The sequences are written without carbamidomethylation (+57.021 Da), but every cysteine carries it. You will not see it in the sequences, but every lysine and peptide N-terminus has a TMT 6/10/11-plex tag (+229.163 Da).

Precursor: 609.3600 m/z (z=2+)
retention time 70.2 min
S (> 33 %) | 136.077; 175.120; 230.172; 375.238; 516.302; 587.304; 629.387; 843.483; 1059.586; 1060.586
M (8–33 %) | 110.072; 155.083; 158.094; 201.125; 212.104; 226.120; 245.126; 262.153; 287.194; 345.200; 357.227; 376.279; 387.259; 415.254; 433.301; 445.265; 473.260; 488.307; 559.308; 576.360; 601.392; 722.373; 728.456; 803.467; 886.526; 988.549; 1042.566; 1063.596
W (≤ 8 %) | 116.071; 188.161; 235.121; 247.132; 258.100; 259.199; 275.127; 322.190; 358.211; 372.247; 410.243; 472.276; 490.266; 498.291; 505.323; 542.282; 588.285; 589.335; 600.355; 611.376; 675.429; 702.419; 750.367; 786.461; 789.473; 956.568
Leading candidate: GQTIVDISR
Assignment confidence: 99%
Other candidates: none
Chemical formula: C49[13C]4H93N14[15N]O17
Precursor mass error: +6.2 ppm
Intensity explained: 54%
Bonds covered: 8 of 8
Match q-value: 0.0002
Protein: Phosphoribosylformylglycinamidine synthase (Dhaf_1471, B8FNZ8)
Protein positions: 599-607
Species: Desulfitobacterium hafniense
Precursor neutral mass: 1216.705 Da
Residues whose order the peaks leave open: none
Matched peaks: 158.09 y1-NH3, 175.12 y1, 201.13 internal IS, 230.17 tag ion, 245.13 y2-NH3, 259.20 a1, 262.15 y2, 287.19 b1, 357.23 y3-H2O, 358.21 y3-NH3, 375.24 y3, 387.26 a2, 415.25 b2, 488.31 a3, 490.27 y4, 498.29 b3-H2O, 516.30 b3, 589.34 y5, 600.36 precursor-H2O++, 601.39 a4, 611.38 b4-H2O, 629.39 b4, 702.42 y6, 728.46 b5, 803.47 y7, 843.48 b6, 956.57 b7
Probable co-eluting peptide: DQNYPGAIAIHHPNVAEK (4+), giving 376.28 y1, 473.26 b2, 505.32 y2, 576.36 y3, 587.30 b3, 675.43 y4, 750.37 b4, 789.47 y5, 886.53 y6

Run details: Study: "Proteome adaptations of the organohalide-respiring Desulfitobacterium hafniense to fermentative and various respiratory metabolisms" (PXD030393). Organism: Desulfitobacterium hafniense DCB-2. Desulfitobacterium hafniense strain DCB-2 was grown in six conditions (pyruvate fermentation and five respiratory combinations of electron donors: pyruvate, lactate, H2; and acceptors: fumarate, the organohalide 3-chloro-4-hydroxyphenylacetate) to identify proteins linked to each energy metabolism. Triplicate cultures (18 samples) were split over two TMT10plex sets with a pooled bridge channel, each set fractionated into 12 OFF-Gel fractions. Sample conditions: strain: DCB-2; material: cells; extract: OFF-Gel peptide fraction; fraction: 07. Protein cleavage by trypsin. The instrument was Orbitrap Fusion Lumos, and the fragmentation method was HCD.